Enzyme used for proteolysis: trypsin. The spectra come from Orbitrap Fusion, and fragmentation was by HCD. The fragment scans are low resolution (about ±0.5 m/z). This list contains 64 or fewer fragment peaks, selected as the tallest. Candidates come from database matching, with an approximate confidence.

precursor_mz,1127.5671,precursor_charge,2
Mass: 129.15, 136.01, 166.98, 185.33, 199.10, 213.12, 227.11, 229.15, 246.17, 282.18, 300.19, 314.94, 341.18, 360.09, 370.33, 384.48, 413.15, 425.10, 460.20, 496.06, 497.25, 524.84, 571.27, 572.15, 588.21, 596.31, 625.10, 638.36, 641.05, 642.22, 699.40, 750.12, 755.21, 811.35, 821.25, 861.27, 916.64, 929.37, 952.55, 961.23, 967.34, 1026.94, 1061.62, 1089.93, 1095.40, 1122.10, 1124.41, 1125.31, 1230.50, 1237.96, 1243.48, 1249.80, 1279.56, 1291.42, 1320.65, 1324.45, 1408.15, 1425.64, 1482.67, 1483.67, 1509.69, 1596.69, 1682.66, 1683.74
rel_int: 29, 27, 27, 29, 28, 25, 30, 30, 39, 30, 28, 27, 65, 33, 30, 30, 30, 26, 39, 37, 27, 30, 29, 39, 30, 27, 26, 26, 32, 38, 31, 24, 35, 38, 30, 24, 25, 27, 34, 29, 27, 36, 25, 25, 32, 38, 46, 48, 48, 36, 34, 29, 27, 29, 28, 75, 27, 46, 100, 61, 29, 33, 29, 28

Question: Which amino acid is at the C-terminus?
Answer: Lysine (K)

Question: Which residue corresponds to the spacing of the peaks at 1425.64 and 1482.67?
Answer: Observed difference: 57.03. Matching residue: glycine (G). Residue mass: 57.02.

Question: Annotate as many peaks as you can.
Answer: 1482.67 y14, 1324.45 y12, 341.18 y3-H2O, 1483.67 y14 M+1, 1124.41 y10, 1425.64 y13, 460.20 y4, 572.15 b5, 246.17 y2, 642.22 b6-NH3, 811.35 b8-H2O, 755.21 b7-NH3, 588.21 y6, 413.15 a4, 961.23 y9, 1682.66 y16, 1509.69 a14, 129.15 y1-H2O, 571.27 y6-NH3, 1683.74 y16 M+1, 136.01 immonium Y, 213.12 b2

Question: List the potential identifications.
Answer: VLNNMSIGTSLYDEEGATIVK
Probability: 99%

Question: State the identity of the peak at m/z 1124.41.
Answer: m/z 1124.41 is identified as y10, representing the last 10 residues (YDEEGATIVK), charge 1+.